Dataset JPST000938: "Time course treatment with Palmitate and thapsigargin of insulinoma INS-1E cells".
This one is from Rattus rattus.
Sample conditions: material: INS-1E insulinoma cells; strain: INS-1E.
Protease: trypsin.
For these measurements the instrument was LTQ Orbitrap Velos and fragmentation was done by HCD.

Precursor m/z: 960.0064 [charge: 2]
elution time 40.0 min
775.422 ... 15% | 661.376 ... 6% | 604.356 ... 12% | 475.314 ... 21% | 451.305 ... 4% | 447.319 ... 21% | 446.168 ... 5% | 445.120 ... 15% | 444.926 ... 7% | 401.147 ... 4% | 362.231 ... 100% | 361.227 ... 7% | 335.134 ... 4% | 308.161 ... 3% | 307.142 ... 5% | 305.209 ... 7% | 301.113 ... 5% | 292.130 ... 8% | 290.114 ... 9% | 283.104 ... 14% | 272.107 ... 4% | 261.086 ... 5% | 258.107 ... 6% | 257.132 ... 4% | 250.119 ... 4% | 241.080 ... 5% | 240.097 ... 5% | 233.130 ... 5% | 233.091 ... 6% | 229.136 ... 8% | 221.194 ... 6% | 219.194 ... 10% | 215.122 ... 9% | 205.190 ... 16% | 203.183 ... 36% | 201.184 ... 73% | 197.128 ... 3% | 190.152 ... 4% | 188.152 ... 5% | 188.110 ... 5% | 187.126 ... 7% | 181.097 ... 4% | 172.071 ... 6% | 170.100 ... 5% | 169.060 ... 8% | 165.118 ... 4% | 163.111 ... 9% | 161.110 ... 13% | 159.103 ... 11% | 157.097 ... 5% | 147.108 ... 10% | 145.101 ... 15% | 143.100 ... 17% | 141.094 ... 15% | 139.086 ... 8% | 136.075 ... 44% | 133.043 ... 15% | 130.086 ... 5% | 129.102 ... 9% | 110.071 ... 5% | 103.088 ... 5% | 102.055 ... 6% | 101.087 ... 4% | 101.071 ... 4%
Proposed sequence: [iTRAQ8plex]-GIEGNYQELC[Carbamidomethyl]K[iTRAQ8plex] [almost certain, 99%]
Error: -5.1 ppm | Matched intensity: 38% | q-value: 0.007 | Protein: Long-chain-fatty-acid--CoA ligase 6 (Acsl6, P33124) | Precursor neutral mass: 1917.998 Da | Residues whose order the peaks leave open: Y6-K11
Assigned peaks:
mz,ion
101.071,imm. Q
102.055,imm. E
133.043,imm. C(cam)
136.075,imm. Y
283.104,int EGN-H2O
301.113,int EGN
305.209,tag ion
335.134,int GNY
362.231,b1
447.319,a2
475.314,b2
604.356,b3
661.376,b4
775.422,b5